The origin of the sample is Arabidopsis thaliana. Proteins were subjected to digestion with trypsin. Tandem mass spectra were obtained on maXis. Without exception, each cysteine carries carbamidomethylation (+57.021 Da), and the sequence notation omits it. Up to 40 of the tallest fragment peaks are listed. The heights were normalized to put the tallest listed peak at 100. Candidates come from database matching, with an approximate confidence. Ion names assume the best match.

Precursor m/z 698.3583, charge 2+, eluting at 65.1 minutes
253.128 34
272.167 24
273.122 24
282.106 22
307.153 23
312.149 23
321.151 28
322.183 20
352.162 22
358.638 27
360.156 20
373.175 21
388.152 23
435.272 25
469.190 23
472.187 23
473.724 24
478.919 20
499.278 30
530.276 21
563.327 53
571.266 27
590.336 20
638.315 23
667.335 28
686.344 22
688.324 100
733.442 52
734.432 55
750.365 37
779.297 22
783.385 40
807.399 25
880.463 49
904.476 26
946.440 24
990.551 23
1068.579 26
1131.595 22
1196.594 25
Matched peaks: 322.183 is y2+ +FR, 435.272 is y3+ +L, 563.327 is y4+ +Q, 733.442 is y6+ +GL, 880.463 is y7+ +M(+15.99), 1131.595 is y9-CH4SO+
Best hit: SLWEM(+15.99)GLQLFR
Assignment confidence: near certain
Modified residues: oxidation on M5
Backbone bonds with an ion: 5 of 10
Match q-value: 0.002
Measured neutral mass: 1394.702 Da
Residues the ladder does not order: S1-E4, G6-L7, F10-R11